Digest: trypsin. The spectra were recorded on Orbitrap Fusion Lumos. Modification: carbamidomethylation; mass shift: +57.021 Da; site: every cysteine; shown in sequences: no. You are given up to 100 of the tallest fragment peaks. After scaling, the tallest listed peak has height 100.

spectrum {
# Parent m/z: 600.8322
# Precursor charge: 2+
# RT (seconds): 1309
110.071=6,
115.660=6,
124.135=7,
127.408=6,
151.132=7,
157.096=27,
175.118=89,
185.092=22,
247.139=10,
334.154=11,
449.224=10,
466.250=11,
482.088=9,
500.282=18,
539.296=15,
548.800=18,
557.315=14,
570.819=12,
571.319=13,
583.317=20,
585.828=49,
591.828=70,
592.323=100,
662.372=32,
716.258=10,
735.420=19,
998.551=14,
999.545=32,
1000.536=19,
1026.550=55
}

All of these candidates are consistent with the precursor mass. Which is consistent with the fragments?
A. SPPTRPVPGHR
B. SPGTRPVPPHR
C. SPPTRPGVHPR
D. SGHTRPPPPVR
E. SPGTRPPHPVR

SPPTRPVPGHR, listed as A. Tally of matched b and y ions: 8 for A, 4 for B, 6 for C, 3 for D and 4 for E.

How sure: firm
Explained peaks:
m/z 175.118: y1
m/z 466.250: y4
m/z 662.372: y6
m/z 557.315: y10++
m/z 185.092: b2
m/z 539.296: b5
m/z 735.420: b7
m/z 1026.550: b10
m/z 449.224: y4-NH3
m/z 998.551: y9-H2O
m/z 999.545: y9-NH3
m/z 500.282: y9-NH3++
m/z 548.800: y10-NH3++
m/z 157.096: a2
m/z 591.828: p-H2O++
m/z 592.323: p-NH3++
m/z 110.071: immonium H